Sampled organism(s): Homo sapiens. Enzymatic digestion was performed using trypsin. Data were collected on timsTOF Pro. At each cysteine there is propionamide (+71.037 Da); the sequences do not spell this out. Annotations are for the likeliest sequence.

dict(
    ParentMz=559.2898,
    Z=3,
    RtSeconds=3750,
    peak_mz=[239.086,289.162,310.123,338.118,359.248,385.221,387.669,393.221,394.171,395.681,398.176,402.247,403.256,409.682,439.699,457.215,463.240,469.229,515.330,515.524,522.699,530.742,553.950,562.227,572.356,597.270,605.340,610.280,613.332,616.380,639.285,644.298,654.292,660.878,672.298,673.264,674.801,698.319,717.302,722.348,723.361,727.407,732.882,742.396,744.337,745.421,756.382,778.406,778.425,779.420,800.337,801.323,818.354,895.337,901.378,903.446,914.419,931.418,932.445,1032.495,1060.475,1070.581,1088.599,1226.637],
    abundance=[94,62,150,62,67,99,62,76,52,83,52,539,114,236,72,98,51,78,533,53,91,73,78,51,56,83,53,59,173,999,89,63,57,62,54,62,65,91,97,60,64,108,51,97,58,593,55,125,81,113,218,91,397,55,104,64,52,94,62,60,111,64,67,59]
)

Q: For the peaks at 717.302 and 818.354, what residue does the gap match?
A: Subtraction gives 101.052, which matches the residue mass of threonine (T) (101.048).

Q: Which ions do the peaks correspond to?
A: 289.162 (y2), 402.247 (y3), 515.330 (y4), 616.380 (y5), 745.421 (y6), 1088.599 (y9), 613.332 (y10 2+), 338.118 (b2), 717.302 (b5), 818.354 (b6), 409.682 (b6 2+), 1060.475 (b8), 530.742 (b8 2+), 385.221 (y3-NH3), 727.407 (y6-H2O), 1070.581 (y9-H2O), 742.396 (y12-H2O 2+), 800.337 (b6-H2O), 457.215 (b7-H2O 2+), 310.123 (a2)

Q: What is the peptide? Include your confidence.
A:
- CYLHETLETIINR	99%

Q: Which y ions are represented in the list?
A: y2, y3, y4, y5, y6, y9 and y10.